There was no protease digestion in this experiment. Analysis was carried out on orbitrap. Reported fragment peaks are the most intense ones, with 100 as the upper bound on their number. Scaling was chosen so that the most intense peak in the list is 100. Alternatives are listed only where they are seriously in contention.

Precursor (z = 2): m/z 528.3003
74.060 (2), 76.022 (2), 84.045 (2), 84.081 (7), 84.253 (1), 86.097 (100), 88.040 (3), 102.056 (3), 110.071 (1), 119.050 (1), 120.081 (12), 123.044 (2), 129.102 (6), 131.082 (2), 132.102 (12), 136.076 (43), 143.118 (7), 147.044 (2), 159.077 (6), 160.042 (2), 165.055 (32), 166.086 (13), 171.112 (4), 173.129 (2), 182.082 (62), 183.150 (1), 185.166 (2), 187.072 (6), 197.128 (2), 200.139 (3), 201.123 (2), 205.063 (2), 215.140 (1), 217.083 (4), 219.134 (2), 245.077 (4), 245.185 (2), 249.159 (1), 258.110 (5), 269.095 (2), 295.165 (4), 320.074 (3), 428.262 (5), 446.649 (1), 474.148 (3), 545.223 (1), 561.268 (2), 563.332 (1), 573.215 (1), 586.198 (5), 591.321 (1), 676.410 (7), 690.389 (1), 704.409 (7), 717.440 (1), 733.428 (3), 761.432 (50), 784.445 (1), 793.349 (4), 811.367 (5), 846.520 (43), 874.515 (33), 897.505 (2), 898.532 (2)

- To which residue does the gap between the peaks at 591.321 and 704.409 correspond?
  Subtraction gives 113.088, which matches the residue mass of leucine or isoleucine (L/I) (113.084).

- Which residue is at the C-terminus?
  That is tyrosine (Y).

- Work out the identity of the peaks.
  [(182.082, "y1 +Y"), (295.165, "y2 +L"), (159.077, "b2 +AS"), (428.262, "b4 +LR"), (591.321, "b5 +Y"), (704.409, "b6 +L"), (761.432, "b7 +G"), (874.515, "b8 +L"), (131.082, "a2"), (563.332, "a5"), (676.410, "a6"), (846.520, "a8"), (143.118, "internal-LG-CO"), (171.112, "internal-LG"), (173.129, "internal-SL-CO"), (201.123, "internal-SL"), (86.097, "L/I immonium"), (136.076, "Y immonium")]

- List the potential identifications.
  ASLRYLGLY
Reliability: almost certain, 99%
Other candidates: -

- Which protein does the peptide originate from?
  Leucine-rich repeat-containing protein 14 (LRRC14, Q15048), residues 393 to 401.

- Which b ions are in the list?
  b2, b4, b5, b6, b7 and b8.

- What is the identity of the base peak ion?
  m/z 86.097 corresponds to L/I immonium, i.e. the immonium ion of leucine or isoleucine.